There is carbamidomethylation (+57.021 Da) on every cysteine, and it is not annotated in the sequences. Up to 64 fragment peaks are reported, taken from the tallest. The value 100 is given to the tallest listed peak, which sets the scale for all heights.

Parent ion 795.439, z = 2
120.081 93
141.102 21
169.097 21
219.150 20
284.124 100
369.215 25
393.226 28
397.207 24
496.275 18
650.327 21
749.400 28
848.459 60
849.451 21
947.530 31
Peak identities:
120.081: imm(F)
141.102: PA-CO internal
169.097: PA internal
219.150: a2
284.124: PAD internal
393.226: y3
397.207: PADL internal
496.275: PADLV internal
650.327: y6
749.400: y7
848.459: y8
947.530: y9
Match: FVPADLVVVAADAFR (probable, 90%)
Elemental formula: C75H116N18O20 | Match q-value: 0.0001 | Observed mass: 1588.863 Da | Order taken from the database: F1-L6, A10-D12, A13-R15

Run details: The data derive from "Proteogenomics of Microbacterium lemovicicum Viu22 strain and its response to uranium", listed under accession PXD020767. The sample under study is from Microbacterium sp. LEw-1055. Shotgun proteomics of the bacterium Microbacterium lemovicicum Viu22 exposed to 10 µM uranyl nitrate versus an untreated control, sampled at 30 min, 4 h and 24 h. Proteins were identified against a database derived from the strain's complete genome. Recorded for this sample: strain: Viu22. For digestion, trypsin was used. Acquisition was done on Q Exactive HF.